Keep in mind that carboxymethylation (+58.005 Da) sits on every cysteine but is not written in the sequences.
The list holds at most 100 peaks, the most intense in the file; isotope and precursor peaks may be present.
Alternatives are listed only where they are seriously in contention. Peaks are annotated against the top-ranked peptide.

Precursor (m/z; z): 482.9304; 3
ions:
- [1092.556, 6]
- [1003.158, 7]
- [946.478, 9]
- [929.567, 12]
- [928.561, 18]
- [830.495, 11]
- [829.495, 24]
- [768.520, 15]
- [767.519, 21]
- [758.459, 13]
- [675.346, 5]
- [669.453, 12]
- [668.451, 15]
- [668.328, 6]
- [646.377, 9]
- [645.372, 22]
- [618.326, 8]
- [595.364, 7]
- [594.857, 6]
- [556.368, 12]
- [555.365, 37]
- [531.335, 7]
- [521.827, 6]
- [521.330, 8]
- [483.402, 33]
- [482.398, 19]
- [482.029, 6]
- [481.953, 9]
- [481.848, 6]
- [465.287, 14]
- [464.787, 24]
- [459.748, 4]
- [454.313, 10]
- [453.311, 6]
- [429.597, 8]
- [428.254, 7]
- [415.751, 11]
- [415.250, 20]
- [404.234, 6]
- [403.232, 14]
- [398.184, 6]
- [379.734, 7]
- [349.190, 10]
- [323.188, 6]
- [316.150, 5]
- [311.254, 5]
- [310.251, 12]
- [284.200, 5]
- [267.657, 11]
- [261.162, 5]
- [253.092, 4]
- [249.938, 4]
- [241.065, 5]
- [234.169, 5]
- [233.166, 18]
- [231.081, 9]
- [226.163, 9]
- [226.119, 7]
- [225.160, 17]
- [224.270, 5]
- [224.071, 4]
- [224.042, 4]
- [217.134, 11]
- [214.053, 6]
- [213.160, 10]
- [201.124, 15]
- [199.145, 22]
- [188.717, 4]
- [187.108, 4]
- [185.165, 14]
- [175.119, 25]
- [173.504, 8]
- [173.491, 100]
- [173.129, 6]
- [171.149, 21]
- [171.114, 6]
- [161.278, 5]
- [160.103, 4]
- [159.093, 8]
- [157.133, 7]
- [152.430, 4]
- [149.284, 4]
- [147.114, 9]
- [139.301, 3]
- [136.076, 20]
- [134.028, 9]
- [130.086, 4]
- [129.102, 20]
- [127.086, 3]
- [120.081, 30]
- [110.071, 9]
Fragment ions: {"120.08": "imm F", "134.03": "a1", "175.12": "y1", "231.08": "a2", "241.07": "b2-H2O", "284.20": "int(IVA)", "323.19": "y5++", "379.73": "y6++", "403.23": "y3", "404.23": "y3 isotope", "415.25": "y7++", "415.75": "y7++ isotope", "464.79": "y8++", "465.29": "y8++ isotope", "521.33": "y9++", "521.83": "y9++ isotope", "531.34": "y4", "594.86": "y10++", "595.36": "y10++ isotope", "645.37": "y5", "646.38": "y5 isotope", "758.46": "y6", "829.50": "y7", "830.50": "y7 isotope", "928.56": "y8", "929.57": "y8 isotope"}
Assignment: CPFIVALNKIDR
Conf.: 0.99
Modifications: only the fixed ones
Monoisotopic mass: 1445.7701 Da
Intensity explained: 31%
Bonds covered: 9 of 11
Source protein: Eukaryotic translation initiation factor 5B (EIF5B, O60841)
Taxon: Homo sapiens

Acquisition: Source organism: Homo sapiens. Sample conditions: material: immortalized podocytes, streptavidin pulldown; treatment: BioID bait Cdc42; genotype: wild type. Digestion: trypsin. The peptides were measured on Orbitrap Fusion.